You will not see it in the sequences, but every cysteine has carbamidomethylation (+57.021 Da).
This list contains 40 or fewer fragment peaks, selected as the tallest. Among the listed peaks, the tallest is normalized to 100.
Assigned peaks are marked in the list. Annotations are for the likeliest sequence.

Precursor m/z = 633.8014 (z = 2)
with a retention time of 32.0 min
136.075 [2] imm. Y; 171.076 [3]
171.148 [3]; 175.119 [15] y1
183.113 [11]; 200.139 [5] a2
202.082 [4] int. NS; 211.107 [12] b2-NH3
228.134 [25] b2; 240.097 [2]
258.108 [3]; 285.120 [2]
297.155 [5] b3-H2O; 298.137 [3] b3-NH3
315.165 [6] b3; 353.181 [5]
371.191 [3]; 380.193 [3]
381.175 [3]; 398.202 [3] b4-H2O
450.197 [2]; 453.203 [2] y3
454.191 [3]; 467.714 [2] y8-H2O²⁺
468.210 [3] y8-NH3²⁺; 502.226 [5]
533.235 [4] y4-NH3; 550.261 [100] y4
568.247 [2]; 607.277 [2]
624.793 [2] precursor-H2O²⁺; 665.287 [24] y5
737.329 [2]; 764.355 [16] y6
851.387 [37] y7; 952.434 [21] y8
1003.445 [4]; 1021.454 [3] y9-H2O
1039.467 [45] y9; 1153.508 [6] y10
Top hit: LNSTSVDPYDR, probability 99%
Matched intensity: 86%
Protein: RNA-binding protein 4B (RBM4B, Q9BQ04)
Position in protein: 263-273
Order not fixed by the main ion series: Y9-D10

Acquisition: The biological source of the sample is Homo sapiens. Peptides were fragmented with HCD.